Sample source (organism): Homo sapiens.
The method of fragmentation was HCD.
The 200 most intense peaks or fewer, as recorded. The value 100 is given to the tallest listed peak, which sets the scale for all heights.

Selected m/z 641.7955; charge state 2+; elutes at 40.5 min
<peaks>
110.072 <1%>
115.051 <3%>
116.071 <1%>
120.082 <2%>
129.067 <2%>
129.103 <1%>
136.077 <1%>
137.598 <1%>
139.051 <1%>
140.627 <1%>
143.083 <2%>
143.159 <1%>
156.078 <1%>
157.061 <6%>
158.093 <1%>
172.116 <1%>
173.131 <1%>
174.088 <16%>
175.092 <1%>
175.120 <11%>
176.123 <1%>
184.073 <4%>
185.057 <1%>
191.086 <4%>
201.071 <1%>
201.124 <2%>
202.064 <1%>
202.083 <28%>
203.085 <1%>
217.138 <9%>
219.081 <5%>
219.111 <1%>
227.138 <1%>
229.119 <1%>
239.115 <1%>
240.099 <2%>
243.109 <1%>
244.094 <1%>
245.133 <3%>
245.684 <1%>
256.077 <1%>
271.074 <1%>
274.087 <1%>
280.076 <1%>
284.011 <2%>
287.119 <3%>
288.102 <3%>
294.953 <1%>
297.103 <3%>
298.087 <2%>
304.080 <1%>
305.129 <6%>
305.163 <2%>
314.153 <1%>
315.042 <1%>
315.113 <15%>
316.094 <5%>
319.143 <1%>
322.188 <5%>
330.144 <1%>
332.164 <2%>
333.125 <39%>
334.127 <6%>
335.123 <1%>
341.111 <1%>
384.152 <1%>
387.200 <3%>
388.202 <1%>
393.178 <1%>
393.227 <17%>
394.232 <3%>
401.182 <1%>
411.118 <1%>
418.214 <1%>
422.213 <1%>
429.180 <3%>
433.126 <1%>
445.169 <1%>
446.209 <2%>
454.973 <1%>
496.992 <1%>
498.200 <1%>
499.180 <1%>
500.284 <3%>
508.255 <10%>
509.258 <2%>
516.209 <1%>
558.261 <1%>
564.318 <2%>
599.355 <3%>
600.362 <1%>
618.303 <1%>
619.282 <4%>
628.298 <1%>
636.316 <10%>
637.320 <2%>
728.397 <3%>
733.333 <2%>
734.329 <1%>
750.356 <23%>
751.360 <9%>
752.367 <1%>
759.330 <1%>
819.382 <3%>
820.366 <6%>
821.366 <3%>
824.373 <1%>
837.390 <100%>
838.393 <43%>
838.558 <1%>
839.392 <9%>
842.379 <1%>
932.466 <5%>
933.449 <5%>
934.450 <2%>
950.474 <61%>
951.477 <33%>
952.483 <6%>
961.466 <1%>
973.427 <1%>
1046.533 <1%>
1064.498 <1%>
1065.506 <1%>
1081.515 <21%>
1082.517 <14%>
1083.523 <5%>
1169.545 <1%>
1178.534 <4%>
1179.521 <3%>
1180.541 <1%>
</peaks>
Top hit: NSMLSNQDAFR
How sure: confident, 99%
Mods: none; Elemental formula: C52H83N17O19S; Calculated mass: 1281.5772 Da; Matched intensity: 87%; Bond coverage: 9 of 10; From protein: Differentially expressed in FDCP 6 homolog (DEF6, Q9H4E7); Position in protein: 110-120; Taxon: Homo sapiens; Measured neutral mass: 1281.576 Da; Residues the ladder does not order: N1-S2
Matched peaks:
120.082  F immonium
158.093  y(1)-NH3
173.131  internal LS-CO
174.088  a(2)
175.092  a(2) iso1
175.120  y(1)
176.123  y(1) iso1
184.073  b(2)-H2O
185.057  b(2)-NH3
191.086  internal SM-CO
201.071  internal SM-H2O
201.124  internal LS
202.083  b(2)
203.085  b(2) iso1
217.138  internal ML-CO
219.081  internal SM
243.109  internal NQ
244.094  internal QD
245.133  internal ML
305.129  a(3)
305.163  y(2)-NH3
314.153  internal SML-H2O
315.113  b(3)-H2O
316.094  b(3)-NH3
322.188  y(2)
330.144  internal SNQ
332.164  internal SML
333.125  b(3)
334.127  b(3) iso1
393.227  y(3)
394.232  y(3) iso1
418.214  a(4)
429.180  b(4)-NH3
445.169  internal SNQD
446.209  b(4)
508.255  y(4)
509.258  y(4) iso1
618.303  y(5)-H2O
619.282  y(5)-NH3
636.316  y(5)
637.320  y(5) iso1
733.333  y(6)-NH3
750.356  y(6)
751.360  y(6) iso1
752.367  y(6) iso2
819.382  y(7)-H2O
820.366  y(7)-NH3
821.366  y(7)-NH3 iso1
837.390  y(7)
838.393  y(7) iso1
839.392  y(7) iso2
932.466  y(8)-H2O
933.449  y(8)-NH3
934.450  y(8)-NH3 iso1
950.474  y(8)
951.477  y(8) iso1
952.483  y(8) iso2
1064.498  y(9)-NH3
1065.506  y(9)-NH3 iso1
1081.515  y(9)
1082.517  y(9) iso1
1083.523  y(9) iso2